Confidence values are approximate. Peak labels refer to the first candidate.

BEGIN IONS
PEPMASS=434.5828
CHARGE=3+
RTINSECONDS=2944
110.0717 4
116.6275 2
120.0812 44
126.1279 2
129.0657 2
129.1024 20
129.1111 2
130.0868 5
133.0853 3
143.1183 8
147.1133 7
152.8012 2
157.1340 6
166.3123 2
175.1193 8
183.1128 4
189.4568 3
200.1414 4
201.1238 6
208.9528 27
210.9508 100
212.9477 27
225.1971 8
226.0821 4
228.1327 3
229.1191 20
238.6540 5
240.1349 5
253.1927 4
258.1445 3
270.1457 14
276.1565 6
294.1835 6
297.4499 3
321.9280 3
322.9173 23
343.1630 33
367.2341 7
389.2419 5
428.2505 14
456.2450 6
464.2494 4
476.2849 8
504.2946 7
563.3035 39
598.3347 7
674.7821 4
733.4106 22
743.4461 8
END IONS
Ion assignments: y1 +K (147.1133), y2 +E (276.1565), y3 +L (389.2419), y5 +SS (563.3035), y7 +GI (733.4106), b2 +VE (229.1191), b3 +N (343.1630), b4 +L (456.2450), y1-H2O (129.1024), y1-NH3 (130.0868), y2-H2O (258.1445), a2 (201.1238), a4 (428.2505)
Candidate: VENLLGISSLEK
P(correct): 99%
Elemental formula: C57H100N14O20
Calculated mass: 1300.7238 Da
Precursor mass error: +2.1 ppm
Matched intensity: 33%
Backbone bonds with an ion: 8 of 11
Precursor neutral mass: 1300.727 Da
Order not fixed by the main ion series: V1-E2, G6-I7

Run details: Sample source (organism): Homo sapiens. Peptides were produced with trypsin as the protease. Ion dissociation was performed by HCD.